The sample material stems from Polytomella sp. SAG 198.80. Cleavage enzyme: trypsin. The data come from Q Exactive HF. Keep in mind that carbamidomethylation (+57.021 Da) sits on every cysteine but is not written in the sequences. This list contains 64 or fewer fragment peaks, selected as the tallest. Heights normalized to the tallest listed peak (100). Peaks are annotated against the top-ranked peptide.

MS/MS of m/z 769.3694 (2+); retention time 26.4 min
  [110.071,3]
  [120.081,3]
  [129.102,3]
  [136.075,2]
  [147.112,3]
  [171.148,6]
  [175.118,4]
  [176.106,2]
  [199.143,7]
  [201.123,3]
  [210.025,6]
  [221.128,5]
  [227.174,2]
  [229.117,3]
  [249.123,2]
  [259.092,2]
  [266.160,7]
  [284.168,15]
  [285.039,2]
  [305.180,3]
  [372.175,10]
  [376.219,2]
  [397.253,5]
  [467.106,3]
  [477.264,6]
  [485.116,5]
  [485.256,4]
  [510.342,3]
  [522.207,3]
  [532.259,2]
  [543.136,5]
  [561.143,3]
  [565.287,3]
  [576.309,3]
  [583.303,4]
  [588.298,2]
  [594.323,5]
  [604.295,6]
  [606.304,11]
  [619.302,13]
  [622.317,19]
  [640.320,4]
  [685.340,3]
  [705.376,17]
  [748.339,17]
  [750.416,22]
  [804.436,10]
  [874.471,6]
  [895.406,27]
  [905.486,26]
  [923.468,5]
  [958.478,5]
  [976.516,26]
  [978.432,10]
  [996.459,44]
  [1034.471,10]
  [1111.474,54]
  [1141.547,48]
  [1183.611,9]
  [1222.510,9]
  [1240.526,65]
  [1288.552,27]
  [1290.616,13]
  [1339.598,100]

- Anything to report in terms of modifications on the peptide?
  The answer is no.

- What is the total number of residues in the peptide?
  Residue count: 13.

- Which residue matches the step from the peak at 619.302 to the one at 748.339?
  The gap comes to 129.037. The residue that fits is glutamate (E), residue mass 129.043.

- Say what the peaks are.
  175.118: y1 +R
619.302: y5
748.339: y6 +E
895.406: y7 +F
996.459: y8 +T
1240.526: y10 +ED
1339.598: y11 +V
199.143: b2 +VV
1222.510: y10-H2O
171.148: a2
201.123: int. VE-CO
221.128: int. TF-CO
229.117: int. VE
249.123: int. TF
259.092: int. EE
120.081: F immonium

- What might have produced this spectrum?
  1) VVVEDTFESVEER	99%

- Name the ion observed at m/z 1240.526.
  Identity of m/z 1240.526: y10 - the last 10 residues (EDTFESVEER), charge 1+.